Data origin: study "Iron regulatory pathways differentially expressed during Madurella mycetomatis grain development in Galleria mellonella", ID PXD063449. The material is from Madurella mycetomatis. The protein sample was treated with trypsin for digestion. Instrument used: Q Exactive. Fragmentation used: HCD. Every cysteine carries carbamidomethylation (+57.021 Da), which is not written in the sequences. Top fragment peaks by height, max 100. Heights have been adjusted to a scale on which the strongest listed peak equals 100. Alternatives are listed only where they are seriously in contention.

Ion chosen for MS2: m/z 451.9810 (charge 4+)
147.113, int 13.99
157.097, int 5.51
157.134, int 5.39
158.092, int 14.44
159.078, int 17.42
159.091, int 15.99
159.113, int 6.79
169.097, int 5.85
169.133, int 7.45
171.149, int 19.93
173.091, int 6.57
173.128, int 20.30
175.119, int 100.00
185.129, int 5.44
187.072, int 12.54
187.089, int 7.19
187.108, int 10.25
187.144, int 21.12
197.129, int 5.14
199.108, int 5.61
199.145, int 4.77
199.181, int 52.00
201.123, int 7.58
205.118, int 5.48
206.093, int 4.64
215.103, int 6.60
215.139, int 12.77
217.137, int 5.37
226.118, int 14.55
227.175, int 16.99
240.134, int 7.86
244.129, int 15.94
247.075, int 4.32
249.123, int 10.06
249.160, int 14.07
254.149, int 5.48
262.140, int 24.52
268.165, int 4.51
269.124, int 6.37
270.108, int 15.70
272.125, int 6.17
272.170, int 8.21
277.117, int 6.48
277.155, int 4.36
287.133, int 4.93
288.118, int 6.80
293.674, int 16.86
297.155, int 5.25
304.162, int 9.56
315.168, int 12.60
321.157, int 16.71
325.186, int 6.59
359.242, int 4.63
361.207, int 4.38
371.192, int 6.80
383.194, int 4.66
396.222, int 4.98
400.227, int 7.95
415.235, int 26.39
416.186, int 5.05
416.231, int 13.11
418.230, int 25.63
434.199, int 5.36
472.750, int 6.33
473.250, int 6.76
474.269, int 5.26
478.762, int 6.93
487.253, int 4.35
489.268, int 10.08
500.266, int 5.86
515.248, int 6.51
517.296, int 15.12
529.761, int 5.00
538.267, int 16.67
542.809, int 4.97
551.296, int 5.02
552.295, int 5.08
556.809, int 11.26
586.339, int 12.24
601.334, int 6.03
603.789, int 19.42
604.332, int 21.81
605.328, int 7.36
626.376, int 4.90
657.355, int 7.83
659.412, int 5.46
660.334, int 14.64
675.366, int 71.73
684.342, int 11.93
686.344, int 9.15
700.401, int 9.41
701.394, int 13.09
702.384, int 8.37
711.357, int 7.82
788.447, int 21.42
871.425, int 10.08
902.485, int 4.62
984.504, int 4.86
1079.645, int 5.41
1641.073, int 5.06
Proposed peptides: {"VVDATLMMDKDTGRPR": 0.99}
Modified residues: none
Formula: C74H129N23O25S2
Monoisotopic mass: 1803.8971 Da
Error: -1.2 ppm
Cleavages seen: 9 of 15
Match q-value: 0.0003
From protein: Nuclear polyadenylated RNA-binding protein 4 (MMYC01_202230, A0A175WAB9)
Residues: 229-244
Residues the ladder does not order: D3-T5, K10-D11, T12-R14
Explained peaks:
y1-NH3: 158.092
a2: 171.149
y1: 175.119
b2: 199.145
internal DAT-H2O: 270.108
y2: 272.170
y7^3+: 277.155
internal DAT: 288.118
y5^2+: 293.674
y7^2+: 415.235
y8^2+: 472.750
y8^2+ isotope: 473.250
y9-NH3^2+: 529.761
y9^2+: 538.267
y5: 586.339
y10^2+: 603.789
y11^2+: 660.334
y6-NH3: 684.342